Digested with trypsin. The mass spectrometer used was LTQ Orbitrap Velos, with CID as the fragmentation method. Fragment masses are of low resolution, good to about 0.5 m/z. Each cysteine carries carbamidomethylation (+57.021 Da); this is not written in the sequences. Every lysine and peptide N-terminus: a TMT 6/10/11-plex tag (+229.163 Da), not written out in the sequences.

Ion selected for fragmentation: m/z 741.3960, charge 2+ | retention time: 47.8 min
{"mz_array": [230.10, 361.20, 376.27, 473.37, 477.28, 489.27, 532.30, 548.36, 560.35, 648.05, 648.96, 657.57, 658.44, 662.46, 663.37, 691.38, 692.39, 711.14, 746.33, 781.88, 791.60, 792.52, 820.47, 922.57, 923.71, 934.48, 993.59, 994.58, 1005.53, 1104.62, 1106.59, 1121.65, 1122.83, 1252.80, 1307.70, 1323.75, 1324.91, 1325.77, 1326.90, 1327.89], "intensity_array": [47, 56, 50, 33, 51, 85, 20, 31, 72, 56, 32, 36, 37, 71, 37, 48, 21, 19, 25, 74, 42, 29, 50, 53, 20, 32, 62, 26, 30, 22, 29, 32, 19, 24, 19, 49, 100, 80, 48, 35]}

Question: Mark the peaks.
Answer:
376.27	y1 +K
477.28	y2 +T
548.36	y3 +A
662.46	y4 +N
791.60	y5 +E
922.57	y6 +M
993.59	y7 +A
1121.65	y8 +Q
361.20	b1 +M
489.27	b2 +Q
560.35	b3 +A
691.38	b4 +M
820.47	b5 +E
934.48	b6 +N
1005.53	b7 +A
1106.59	b8 +T
1104.62	y8-NH3
532.30	a3
663.37	y4 isotope
692.39	b4 isotope
923.71	y6 isotope
994.58	y7 isotope
1122.83	y8 isotope

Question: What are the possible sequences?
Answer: MQAMENATK - 0.99

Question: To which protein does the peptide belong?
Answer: ATP synthase subunit gamma, mitochondrial (PCAL00307_LOCUS1382, A0A7S3ZKM2), residues 327 to 335; number of other genes with the same peptide: 1.

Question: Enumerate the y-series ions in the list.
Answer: y1, y2, y3, y4, y5, y6, y7 and y8.

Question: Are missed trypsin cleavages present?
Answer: Missed sites: 0.